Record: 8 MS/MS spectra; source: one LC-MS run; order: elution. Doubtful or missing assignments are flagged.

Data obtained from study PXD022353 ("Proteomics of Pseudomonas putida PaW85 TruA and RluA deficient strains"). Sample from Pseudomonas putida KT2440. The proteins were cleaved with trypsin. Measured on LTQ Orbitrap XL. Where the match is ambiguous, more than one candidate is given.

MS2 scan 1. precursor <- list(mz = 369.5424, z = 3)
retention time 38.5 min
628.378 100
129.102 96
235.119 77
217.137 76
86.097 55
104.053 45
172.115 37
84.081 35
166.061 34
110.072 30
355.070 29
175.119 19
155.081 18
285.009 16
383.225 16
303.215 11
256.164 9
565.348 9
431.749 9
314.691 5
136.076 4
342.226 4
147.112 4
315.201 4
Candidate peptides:
1. MLPHPVEKR (confident, 99%)
Elemental formula: C49H83N15O12S; Calculated monoisotopic mass: 1105.6066 Da; Precursor mass error: -1.1 ppm; Share of listed intensity explained: 64%; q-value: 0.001; Protein match: Tryptophan 2-monooxygenase (davB, Q88QV1); Species: Pseudomonas putida
What each peak is: 175.119 y1; 303.215 y2; 628.378 y5; 314.691 y5++; 383.225 y6++; 431.749 y7++; 217.137 a2; 235.119 int. PH; 84.081 imm K-NH3; 86.097 imm L/I; 104.053 imm M; 110.072 imm H

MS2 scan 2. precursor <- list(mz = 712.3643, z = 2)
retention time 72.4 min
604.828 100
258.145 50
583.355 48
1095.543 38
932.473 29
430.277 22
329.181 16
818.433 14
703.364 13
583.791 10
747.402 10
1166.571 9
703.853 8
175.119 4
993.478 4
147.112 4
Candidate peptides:
1. SGLAYNASLREDK (confident, 99%)
Elemental formula: C60H98N18O22; Calculated monoisotopic mass: 1422.7103 Da; Precursor mass error: +2.6 ppm; Share of listed intensity explained: 53%; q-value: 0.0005; Protein match: DNA gyrase subunit B (gyrB, P13364); Species: Pseudomonas putida
What each peak is: 147.112 y1; 747.402 y6; 818.433 y7; 932.473 y8; 1095.543 y9; 1166.571 y10; 583.791 y10++; 258.145 b3; 329.181 b4; 703.364 precursor-H2O++; 703.853 precursor-NH3++

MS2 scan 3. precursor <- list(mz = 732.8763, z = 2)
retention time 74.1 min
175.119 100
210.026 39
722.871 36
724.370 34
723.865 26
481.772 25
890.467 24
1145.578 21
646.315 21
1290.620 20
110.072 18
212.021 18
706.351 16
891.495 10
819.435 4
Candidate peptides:
1. YRESLGIAPSSER (fairly confident, 90%)
Elemental formula: C62H101N19O22; Calculated monoisotopic mass: 1463.7369 Da; Precursor mass error: +0.8 ppm; Share of listed intensity explained: 64%; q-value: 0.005; Protein match: RNA polymerase sigma-54 factor (rpoN, P0A171); Species: Pseudomonas putida
What each peak is: 175.119 y1; 646.315 y6; 1145.578 y11; 706.351 b6; 819.435 b7; 890.467 b8; 1290.620 b12; 723.865 precursor-H2O++; 724.370 precursor-H2O++ isotope

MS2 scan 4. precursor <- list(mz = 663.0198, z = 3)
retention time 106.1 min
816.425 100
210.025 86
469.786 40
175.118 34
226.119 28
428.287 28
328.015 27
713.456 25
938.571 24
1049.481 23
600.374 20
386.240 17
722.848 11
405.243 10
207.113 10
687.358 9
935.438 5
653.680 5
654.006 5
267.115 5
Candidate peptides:
1. RLQASMTM[+15.9949]NPQLTAPIAK (leaning, 75%)
2. RLQASM[+15.9949]TMNPQLTAPIAK (doubtful, 15%)
The site of the modification is ambiguous.
Protein match: serine-type D-Ala-D-Ala carboxypeptidase (dacA, Q88DM2); Species: Pseudomonas putida
What each peak is for the leading candidate: 428.287 y4; 600.374 y6; 713.456 y7; 938.571 y9; 469.786 y9++; 687.358 b6; 935.438 b8; 1049.481 b9

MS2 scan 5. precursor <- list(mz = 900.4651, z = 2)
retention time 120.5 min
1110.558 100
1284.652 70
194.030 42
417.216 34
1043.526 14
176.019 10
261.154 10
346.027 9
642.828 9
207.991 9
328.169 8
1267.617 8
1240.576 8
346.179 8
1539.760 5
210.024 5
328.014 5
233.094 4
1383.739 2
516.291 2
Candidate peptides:
1. MTIAVPAERVENEVNK (fairly confident, 90%)
Elemental formula: C76H130N22O26S; Calculated monoisotopic mass: 1798.9247 Da; Precursor mass error: -5.0 ppm; Share of listed intensity explained: 44%; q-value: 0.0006; Protein match: Trigger factor (tig, Q88KJ1); Species: Pseudomonas putida
What each peak is: 261.154 y2; 1284.652 y11; 642.828 y11++; 1383.739 y12; 233.094 b2; 346.179 b3; 417.216 b4; 516.291 b5; 1539.760 b14; 1267.617 y11-NH3; 328.169 b3-H2O

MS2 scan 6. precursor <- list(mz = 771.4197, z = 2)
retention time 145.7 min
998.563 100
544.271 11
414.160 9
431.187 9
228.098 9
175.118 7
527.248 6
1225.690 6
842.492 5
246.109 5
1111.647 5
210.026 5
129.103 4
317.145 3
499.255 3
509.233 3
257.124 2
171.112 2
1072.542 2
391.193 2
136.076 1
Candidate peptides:
1. SSAANIPVNLALSER (fairly confident, 90%)
Elemental formula: C65H112N20O23; Calculated monoisotopic mass: 1540.8209 Da; Precursor mass error: +2.5 ppm; Share of listed intensity explained: 87%; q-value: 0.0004; Protein match: Serine/threonine transporter SstT (sstT, Q88K49); Species: Pseudomonas putida
What each peak is: 175.118 y1; 391.193 y3; 998.563 y9; 1111.647 y10; 1225.690 y11; 246.109 b3; 317.145 b4; 431.187 b5; 544.271 b6; 228.098 b3-H2O; 414.160 b5-NH3; 527.248 b6-NH3; 257.124 int. AAN

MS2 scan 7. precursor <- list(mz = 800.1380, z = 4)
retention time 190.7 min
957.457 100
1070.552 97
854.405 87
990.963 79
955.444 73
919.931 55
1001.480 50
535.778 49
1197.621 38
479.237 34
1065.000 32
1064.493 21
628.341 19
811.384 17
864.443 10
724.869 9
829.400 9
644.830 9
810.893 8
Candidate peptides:
1. SVEERDIQLFAAMSGDHNPVHLDAEFAAK (fairly confident, 90%)
Elemental formula: C139H213N39O46S; Calculated monoisotopic mass: 3196.5248 Da; Precursor mass error: -0.6 ppm; Share of listed intensity explained: 91%; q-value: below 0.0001; Protein match: MaoC-like domain-containing protein (PP_4552, Q88EB4); Species: Pseudomonas putida
What each peak is: 864.443 y8; 1197.621 y11; 724.869 y13++; 810.893 y15++; 854.405 y16++; 919.931 y17++; 955.444 y18++; 990.963 y19++; 1064.493 y20++; 829.400 b7; 957.457 b8; 479.237 b8++; 1070.552 b9; 535.778 b9++; 644.830 b11++; 811.384 b7-H2O; 1065.000 y20++ isotope

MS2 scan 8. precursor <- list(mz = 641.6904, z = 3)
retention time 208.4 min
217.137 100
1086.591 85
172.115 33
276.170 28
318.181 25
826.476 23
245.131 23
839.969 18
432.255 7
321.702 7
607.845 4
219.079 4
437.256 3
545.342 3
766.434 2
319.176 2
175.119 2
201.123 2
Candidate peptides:
1. MIFGIFKPYPSPLISGR (confident, 99%)
Elemental formula: C93H143N21O21S; Calculated monoisotopic mass: 1922.0488 Da; Precursor mass error: +0.3 ppm; Share of listed intensity explained: 89%; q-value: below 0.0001; Protein match: Probable peptidoglycan glycosyltransferase FtsW (ftsW, Q88N77); Species: Pseudomonas putida
What each peak is: 175.119 y1; 319.176 y3; 432.255 y4; 545.342 y5; 321.702 y6++; 826.476 y8; 1086.591 y10; 607.845 y11++; 766.434 y14++; 839.969 y15++; 245.131 b2; 217.137 a2; 201.123 int. IS; 276.170 int. FK; 318.181 int. IFG